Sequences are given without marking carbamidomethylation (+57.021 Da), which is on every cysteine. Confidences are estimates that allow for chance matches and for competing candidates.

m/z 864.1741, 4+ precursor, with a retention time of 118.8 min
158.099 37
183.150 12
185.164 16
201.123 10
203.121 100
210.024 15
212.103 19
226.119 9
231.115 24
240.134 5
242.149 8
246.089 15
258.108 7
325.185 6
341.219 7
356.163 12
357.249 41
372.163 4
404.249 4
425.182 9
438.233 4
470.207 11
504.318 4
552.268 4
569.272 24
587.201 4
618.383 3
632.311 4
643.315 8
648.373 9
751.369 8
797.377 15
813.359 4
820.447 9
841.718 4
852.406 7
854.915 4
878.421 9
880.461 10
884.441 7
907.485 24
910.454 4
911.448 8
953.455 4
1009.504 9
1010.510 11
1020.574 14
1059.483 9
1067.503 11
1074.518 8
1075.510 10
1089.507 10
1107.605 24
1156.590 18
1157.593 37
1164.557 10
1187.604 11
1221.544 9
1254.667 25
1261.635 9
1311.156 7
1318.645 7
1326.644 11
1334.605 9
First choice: MVSGTDNEVFAHYIFMDNKFSLSTASGFPLK, fairly confident, 90%
PTMs: none; Calculated mass: 3452.6421 Da; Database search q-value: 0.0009; Protein match: Apolipoprotein B-100 (LOC106571178, A0A1S3M854); Location: 815-845; Order not fixed by the main ion series: M1-V2, S3-F10, A11-K19, T24-A25, S26-G27, P29-K31
Ions assigned:
* 203.121 = a2
* 231.115 = b2
* 357.249 = y3
* 372.163 = AHY internal
* 504.318 = y4
* 648.373 = y6
* 820.447 = y8
* 907.485 = y9
* 1020.574 = y10
* 1107.605 = y11
* 1187.604 = y21^2
* 1254.667 = y12

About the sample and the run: Sample species: Salmo salar. Conditions of this sample: material: blood plasma. Digested with trypsin. The instrument was Q Exactive.